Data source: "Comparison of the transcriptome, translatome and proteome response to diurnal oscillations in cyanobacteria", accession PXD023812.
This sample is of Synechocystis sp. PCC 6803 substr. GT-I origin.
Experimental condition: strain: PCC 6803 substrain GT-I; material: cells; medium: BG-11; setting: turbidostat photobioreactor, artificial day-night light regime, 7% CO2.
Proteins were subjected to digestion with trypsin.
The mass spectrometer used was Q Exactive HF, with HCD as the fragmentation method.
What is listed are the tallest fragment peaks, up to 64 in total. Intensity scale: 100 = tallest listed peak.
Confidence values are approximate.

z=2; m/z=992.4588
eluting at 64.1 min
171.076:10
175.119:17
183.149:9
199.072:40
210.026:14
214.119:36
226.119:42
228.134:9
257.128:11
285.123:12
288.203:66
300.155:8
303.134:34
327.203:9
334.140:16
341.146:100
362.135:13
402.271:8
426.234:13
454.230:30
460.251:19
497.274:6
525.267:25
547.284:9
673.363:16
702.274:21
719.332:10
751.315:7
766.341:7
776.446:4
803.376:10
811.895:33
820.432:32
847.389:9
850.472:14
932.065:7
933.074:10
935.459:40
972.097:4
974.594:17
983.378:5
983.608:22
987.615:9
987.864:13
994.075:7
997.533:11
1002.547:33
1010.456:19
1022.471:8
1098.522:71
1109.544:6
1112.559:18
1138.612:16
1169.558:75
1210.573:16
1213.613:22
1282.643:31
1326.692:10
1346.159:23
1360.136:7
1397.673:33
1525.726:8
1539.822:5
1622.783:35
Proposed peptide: [+26.0157]-DGYPQDLAYDFNVGDLR
How sure: probable, 85%
PTMs: an acetaldehyde adduct on the N-terminus
Calculated mass: 1982.9010 Da
Explained intensity: 64%
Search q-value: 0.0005
Organism: Synechocystis sp.
Neutral mass: 1982.903 Da
Stretches of unproven order: D1-G2, N12-V13, G14-D15
Peak identities: 171.076: a2, 175.119: y1, 199.072: b2, 214.119: int(NV), 226.119: int(PQ), 288.203: y2, 300.155: int(DLA), 334.140: a3, 341.146: int(PQD), 362.135: b3, 454.230: int(PQDL), 460.251: y4, 525.267: int(PQDLA), 673.363: y6, 702.274: b6, 803.376: y14-NH3^2, 811.895: y14^2, 820.432: y7, 935.459: y8, 1098.522: y9, 1169.558: y10, 1282.643: y11, 1397.673: y12, 1525.726: y13, 1622.783: y14